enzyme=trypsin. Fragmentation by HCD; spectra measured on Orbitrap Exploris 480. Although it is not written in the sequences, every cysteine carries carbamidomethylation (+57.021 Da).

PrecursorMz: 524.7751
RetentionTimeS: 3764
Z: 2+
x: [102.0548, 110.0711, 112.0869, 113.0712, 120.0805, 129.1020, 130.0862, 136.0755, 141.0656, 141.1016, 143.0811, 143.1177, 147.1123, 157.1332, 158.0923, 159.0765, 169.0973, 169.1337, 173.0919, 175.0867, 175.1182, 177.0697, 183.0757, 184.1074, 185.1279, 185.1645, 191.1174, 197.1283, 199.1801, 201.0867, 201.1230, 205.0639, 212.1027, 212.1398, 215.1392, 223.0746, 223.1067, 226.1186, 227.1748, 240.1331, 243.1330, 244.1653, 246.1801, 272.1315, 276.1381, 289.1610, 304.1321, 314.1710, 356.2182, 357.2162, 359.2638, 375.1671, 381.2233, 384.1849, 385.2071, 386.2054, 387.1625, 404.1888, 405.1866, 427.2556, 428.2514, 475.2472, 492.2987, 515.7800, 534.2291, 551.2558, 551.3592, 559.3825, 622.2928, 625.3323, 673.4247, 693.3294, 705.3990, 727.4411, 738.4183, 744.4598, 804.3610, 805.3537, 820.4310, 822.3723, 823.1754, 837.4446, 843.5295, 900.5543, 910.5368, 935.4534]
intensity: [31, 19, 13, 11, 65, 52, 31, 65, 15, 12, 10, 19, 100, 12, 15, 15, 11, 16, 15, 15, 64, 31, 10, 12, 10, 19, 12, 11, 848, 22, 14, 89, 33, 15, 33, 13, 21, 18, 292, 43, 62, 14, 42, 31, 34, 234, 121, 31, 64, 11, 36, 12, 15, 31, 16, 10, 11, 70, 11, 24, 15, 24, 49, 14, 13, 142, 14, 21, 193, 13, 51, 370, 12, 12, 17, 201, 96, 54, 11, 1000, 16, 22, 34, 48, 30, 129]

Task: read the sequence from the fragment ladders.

The uncharged mass of the precursor at m/z 524.7751 (2+) is 1047.536 Da.

Beginning at water plus a proton (19.018), read the y ions from the C-terminus:
y1 175.1182: +156.1004 = R
y2 289.1610: +114.0428 = N
y3 404.1888: +115.0278 = D
y4 551.2558: +147.0670 = F
y5 622.2928: +71.0370 = A
y6 693.3294: +71.0366 = A
y7 822.3723: +129.0429 = E
y8 935.4534: +113.0811 = L/I
From: last y ion; to: whole peptide (MH+); difference: 113.09 = L/I

b series, N-terminal residue first, counted from a proton (1.007):
b2 227.1748: +226.1675 = a mass that would fit L/I + L/I
b3 356.2182: +129.0434 = E
b4 427.2556: +71.0374 = A

IIEAAFDNR is the matched peptide, and its calculated mass is 1047.535 Da. These steps cannot tell L from I.

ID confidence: very high, 99%
Peak identities:
mz,ion
102.0548,immonium E
112.0869,immonium R-NH3
120.0805,immonium F
143.0811,internal AA
158.0923,y1-NH3
173.0919,internal EA-CO
175.1182,y1
183.0757,internal EA-H2O
199.1801,a2
201.0867,internal EA
215.1392,internal IE-CO
227.1748,b2
243.1330,internal IE
272.1315,y2-NH3
289.1610,y2
314.1710,internal IEA
356.2182,b3
385.2071,internal IEAA
387.1625,y3-NH3
404.1888,y3
427.2556,b4
534.2291,y4-NH3
551.2558,y4
622.2928,y5
693.3294,y6
804.3610,y7-H2O
822.3723,y7
935.4534,y8
Probably mixed in: M(ox)GVANSILVK, 2+, precursor 524.30. Ions: y1 147.1123, b2 205.0639, y2 246.1801, b3 304.1321, y3 359.2638, b4 375.1671, y5 559.3825, y6 673.4247, y7 744.4598, y8 843.5295, y9 900.5543